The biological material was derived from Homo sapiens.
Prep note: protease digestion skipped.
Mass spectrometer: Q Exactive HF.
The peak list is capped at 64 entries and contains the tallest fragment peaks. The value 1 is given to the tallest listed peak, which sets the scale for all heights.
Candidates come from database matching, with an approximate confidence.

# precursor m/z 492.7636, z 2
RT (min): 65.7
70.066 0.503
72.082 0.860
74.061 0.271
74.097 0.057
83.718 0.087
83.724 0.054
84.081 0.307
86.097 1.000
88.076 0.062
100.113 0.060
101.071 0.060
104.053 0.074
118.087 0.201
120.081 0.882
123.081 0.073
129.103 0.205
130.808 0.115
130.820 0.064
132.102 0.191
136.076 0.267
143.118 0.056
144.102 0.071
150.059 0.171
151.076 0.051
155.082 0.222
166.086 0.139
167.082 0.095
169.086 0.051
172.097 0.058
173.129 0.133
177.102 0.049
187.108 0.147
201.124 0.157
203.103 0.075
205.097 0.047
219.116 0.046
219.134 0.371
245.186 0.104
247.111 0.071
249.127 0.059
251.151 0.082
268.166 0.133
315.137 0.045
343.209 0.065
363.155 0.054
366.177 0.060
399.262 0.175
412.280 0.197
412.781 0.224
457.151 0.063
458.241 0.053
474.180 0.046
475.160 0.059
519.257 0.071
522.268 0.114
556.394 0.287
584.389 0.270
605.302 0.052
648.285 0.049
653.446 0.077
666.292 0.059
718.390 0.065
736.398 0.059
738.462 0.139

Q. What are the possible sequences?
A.
- IHDVGITVM (98%)

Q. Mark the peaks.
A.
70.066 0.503 [?]
72.082 0.860 [immonium V]
74.061 0.271 [immonium T]
74.097 0.057 [?]
83.718 0.087 [?]
83.724 0.054 [?]
84.081 0.307 [?]
86.097 1.000 [immonium L/I]
88.076 0.062 [?]
100.113 0.060 [?]
101.071 0.060 [?]
104.053 0.074 [immonium M]
118.087 0.201 [?]
120.081 0.882 [?]
123.081 0.073 [?]
129.103 0.205 [?]
130.808 0.115 [?]
130.820 0.064 [?]
132.102 0.191 [?]
136.076 0.267 [?]
143.118 0.056 [?]
144.102 0.071 [?]
150.059 0.171 [y1+]
151.076 0.051 [?]
155.082 0.222 [?]
166.086 0.139 [?]
167.082 0.095 [?]
169.086 0.051 [?]
172.097 0.058 [?]
173.129 0.133 [?]
177.102 0.049 [?]
187.108 0.147 [?]
201.124 0.157 [?]
203.103 0.075 [?]
205.097 0.047 [?]
219.116 0.046 [?]
219.134 0.371 [?]
245.186 0.104 [?]
247.111 0.071 [?]
249.127 0.059 [y2+]
251.151 0.082 [b2+]
268.166 0.133 [?]
315.137 0.045 [?]
343.209 0.065 [?]
363.155 0.054 [?]
366.177 0.060 [b3+]
399.262 0.175 [?]
412.280 0.197 [?]
412.781 0.224 [?]
457.151 0.063 [?]
458.241 0.053 [?]
474.180 0.046 [?]
475.160 0.059 [?]
519.257 0.071 [?]
522.268 0.114 [b5+]
556.394 0.287 [?]
584.389 0.270 [?]
605.302 0.052 [?]
648.285 0.049 [?]
653.446 0.077 [?]
666.292 0.059 [?]
718.390 0.065 [b7-H2O+]
736.398 0.059 [b7+]
738.462 0.139 [?]